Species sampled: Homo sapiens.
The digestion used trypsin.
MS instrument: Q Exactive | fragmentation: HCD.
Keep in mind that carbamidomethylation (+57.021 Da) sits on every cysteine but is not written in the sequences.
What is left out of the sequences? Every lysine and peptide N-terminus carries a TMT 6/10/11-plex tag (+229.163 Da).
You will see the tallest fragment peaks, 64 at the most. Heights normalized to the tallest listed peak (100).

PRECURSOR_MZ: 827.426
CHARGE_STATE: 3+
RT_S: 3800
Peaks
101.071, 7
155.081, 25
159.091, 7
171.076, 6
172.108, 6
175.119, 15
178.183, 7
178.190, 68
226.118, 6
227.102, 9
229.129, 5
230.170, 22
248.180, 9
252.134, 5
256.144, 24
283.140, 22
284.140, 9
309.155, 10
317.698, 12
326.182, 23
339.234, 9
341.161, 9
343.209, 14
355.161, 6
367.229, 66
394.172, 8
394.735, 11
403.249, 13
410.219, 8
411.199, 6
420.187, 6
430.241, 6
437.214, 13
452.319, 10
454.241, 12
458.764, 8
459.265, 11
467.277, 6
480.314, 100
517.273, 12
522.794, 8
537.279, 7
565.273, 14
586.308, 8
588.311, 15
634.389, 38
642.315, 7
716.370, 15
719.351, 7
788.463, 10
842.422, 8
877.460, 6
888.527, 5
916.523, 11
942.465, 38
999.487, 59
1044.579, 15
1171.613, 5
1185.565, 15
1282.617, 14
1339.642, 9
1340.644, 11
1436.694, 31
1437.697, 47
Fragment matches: 175.119 (y1 +R) | 343.209 (y3 +PA) | 172.108 (y3++) | 430.241 (y4 +S) | 517.273 (y5 +S) | 588.311 (y6 +A) | 716.370 (y7 +Q) | 942.465 (y9 +PE) | 999.487 (y10 +G) | 1185.565 (y11 +W) | 1282.617 (y12 +P) | 1339.642 (y13 +G) | 1436.694 (y14 +P) | 367.229 (b1 +H) | 480.314 (b2 +L) | 634.389 (b4 +PG) | 317.698 (b4++) | 788.463 (b6 +PG) | 394.735 (b6++) | 916.523 (b7 +Q) | 458.764 (b7++) | 1044.579 (b8 +Q) | 522.794 (b8++) | 229.129 (y2-NH3) | 326.182 (y3-NH3) | 339.234 (a1) | 452.319 (a2) | 888.527 (a7) | 155.081 (PG internal) | 226.118 (QP internal) | 227.102 (PE internal) | 252.134 (PGP internal) | 256.144 (PW-CO internal) | 283.140 (PGQ internal) | 284.140 (PW internal) | 309.155 (PGPG internal) | 341.161 (GPW internal) | 355.161 (PEQ internal) | 411.199 (PGQQ internal) | 437.214 (PGPGQ internal) | 565.273 (PGPGQQ internal) | 101.071 (imm(Q)) | 159.091 (imm(W)) | 230.170 (intact tag) | 1340.644 (y13 M+1) | 1437.697 (y14 M+1)
Top hit: HLPGPGQQPGPWGPEQASSPAR
How sure: near certain
Molecular formula: C107[13C]4H167N32[15N]O32; Calculated monoisotopic mass: 2479.2559 Da; Share of listed intensity explained: 80%; Bond coverage: 17 of 21; Taxon: Homo sapiens; Order taken from the database: P3-G4, P5-G6, P14-E15, P20-A21